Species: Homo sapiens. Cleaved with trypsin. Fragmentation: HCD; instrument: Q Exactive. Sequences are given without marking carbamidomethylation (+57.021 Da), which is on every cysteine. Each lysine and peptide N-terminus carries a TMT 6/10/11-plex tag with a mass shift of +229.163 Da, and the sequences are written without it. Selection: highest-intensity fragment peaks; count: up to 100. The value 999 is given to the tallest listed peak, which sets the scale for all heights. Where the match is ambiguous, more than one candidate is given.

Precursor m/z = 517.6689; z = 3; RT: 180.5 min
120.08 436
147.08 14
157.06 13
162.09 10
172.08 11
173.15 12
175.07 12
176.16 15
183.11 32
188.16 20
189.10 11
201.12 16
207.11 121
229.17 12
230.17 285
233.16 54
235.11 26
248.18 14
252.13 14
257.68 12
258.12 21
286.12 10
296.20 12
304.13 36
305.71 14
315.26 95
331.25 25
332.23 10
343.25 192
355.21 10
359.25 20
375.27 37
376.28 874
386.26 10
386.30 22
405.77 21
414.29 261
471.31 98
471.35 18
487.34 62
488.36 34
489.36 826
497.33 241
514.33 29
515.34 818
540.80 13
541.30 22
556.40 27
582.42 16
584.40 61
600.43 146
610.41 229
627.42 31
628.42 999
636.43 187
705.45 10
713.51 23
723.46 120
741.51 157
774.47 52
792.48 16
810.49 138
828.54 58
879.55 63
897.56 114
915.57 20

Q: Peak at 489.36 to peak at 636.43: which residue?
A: The two peaks differ by 147.07; this matches phenylalanine (F), residue mass 147.07.

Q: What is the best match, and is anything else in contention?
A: IATLISSFLK
Estimated confidence: very strong
Not ruled out: none in contention

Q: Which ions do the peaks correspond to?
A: b4 (628.42) | y1 (376.28) | y2 (489.36) | b3 (515.34) | Imm-F (120.08) | tag ion (230.17) | b2 (414.29) | b3-H2O (497.33) | b4-H2O (610.41) | b1 (343.25) | y3 (636.43) | b5 (741.51) | a4 (600.43) | y5 (810.49) | int. SF-CO (207.11) | y4 (723.46) | b7-H2O (897.56) | a1 (315.26) | a3 (487.34) | b6 (828.54) | int. IS-H2O (183.11) | int. SF (235.11) | a5 (713.51) | a2 (386.30) | b7 (915.57) | y1-NH3 (359.25) | y2-H2O (471.35) | int. IS (201.12) | y5-H2O (792.48) | int. SS-CO (147.08) | int. SS-H2O (157.06) | int. SS (175.07) | y4-H2O (705.45)

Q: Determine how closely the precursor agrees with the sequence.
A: Using the theoretical m/z of 517.6689, one obtains an error of 0.0 ppm.

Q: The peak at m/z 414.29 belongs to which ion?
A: That peak, m/z 414.29, is b2: the first 2 residues (IA), charge 1+.

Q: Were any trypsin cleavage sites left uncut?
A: It has none.

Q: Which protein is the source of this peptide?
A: Phosphoacetylglucosamine mutase (PGM3, O95394), residues 301 to 310.